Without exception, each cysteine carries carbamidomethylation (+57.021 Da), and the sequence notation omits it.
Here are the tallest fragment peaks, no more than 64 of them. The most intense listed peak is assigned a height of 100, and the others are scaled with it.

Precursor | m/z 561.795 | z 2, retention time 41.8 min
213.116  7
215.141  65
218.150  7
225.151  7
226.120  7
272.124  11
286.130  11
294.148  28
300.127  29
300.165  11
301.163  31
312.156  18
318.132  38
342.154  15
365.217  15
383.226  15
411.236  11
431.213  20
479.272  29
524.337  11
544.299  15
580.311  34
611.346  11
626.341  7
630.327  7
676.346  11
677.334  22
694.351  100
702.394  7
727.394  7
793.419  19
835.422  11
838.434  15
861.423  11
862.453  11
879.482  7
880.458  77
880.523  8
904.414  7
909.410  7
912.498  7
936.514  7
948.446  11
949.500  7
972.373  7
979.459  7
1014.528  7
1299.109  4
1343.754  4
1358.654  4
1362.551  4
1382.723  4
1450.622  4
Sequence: ELSVNTGGFAK
Reliability: high
Observed mass: 1121.575 Da
Labelled peaks: 215.141 a2 | 218.150 y2 | 312.156 b3-H2O | 365.217 y3 | 580.311 y6 | 676.346 y7-H2O | 677.334 y7-NH3 | 694.351 y7 | 793.419 y8 | 880.458 y9

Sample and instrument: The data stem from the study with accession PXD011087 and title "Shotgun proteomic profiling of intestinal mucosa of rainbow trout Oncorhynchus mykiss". The sample originates from Oncorhynchus mykiss. Conditions of this sample: material: posterior intestinal mucosa; treatment: Yersinia ruckeri biotype 2 (A7959-11) bath exposure; time: 3 days post exposure; extract: FASP tryptic digest. Digestion protease: trypsin. Spectra from TripleTOF 5600.